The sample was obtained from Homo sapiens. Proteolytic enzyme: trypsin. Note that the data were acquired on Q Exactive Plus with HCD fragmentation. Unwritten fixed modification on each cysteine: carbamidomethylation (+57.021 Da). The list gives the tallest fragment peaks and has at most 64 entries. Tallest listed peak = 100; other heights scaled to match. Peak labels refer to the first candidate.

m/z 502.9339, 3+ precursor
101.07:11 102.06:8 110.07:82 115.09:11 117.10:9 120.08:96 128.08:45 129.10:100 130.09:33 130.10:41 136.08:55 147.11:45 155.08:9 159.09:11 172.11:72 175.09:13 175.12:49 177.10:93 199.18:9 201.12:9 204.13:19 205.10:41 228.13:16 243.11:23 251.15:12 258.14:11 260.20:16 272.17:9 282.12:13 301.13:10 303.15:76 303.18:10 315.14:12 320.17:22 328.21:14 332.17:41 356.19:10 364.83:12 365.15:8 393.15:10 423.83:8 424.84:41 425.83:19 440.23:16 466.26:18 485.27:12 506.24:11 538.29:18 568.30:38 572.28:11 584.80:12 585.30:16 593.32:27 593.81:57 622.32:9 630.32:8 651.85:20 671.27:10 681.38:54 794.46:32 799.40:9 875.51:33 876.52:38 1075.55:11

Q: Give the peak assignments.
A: imm Q (101.07), imm H (110.07), imm F (120.08), y1 (175.12), a2 (177.10), b2 (205.10), GSH internal (282.12), y2 (303.18), y3 (440.23), y7++ (466.26), y9++ (538.29), y4 (568.30), y10-H2O++ (593.32), b11-H2O++ (593.81), y11++ (651.85), y5 (681.38), y6 (794.46)

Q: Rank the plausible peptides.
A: {"GFVQGSHLIQHQR": "very strong"}